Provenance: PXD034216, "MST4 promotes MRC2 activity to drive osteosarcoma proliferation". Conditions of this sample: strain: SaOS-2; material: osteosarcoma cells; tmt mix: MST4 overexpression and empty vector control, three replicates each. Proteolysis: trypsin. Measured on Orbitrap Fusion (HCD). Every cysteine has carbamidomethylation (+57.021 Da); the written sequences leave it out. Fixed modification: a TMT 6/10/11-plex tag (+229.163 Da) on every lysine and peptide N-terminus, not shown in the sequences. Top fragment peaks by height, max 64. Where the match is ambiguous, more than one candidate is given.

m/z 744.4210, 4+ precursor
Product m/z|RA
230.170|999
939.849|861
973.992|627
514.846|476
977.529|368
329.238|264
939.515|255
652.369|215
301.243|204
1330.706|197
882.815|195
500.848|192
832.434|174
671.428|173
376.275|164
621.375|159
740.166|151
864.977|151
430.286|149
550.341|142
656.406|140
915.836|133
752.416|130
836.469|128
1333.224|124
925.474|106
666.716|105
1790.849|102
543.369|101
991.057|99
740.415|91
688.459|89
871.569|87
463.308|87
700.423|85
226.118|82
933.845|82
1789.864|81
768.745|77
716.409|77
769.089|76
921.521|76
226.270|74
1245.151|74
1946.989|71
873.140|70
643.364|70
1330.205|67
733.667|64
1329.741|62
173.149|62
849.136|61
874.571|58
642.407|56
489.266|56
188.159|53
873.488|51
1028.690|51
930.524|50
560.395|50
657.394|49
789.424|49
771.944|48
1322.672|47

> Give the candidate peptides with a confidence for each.
VTLQKPGESSGEGLRPQMASSK
Confidence: confident, 99%
Other contenders: n/a

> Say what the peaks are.
226.118 internal PQ
230.170 whole tag
301.243 a1
329.238 b1
376.275 y1
430.286 b2
463.308 y2
489.266 y7++
514.846 b5++
543.369 b3
550.341 y3
621.375 y4
643.364 y10-H2O++
652.369 y10++
656.406 b8++
666.716 b15+++
671.428 b4
740.166 parent-NH3++++
740.415 parent-NH3++++ iso1
752.416 y5
768.745 y18+++
771.944 b11++
832.434 y14++
836.469 b12++
849.136 y20+++
864.977 b13++
882.815 y21+++
921.521 b14++
925.474 y16++
973.992 y17++
977.529 y7
991.057 b15-NH3++
1028.690 b5
1946.989 y17

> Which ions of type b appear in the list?
b1, b2, b3, b4, b5, b8, b11, b12, b13, b14 and b15.

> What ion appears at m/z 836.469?
For m/z 836.469, the assignment is b12++: the first 12 residues (VTLQKPGESSGE), charge 2+.

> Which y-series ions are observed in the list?
y1, y2, y3, y4, y5, y7, y10, y14, y16, y17, y18, y20 and y21.

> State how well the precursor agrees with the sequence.
Theoretical m/z 744.4204; mass error +0.8 ppm.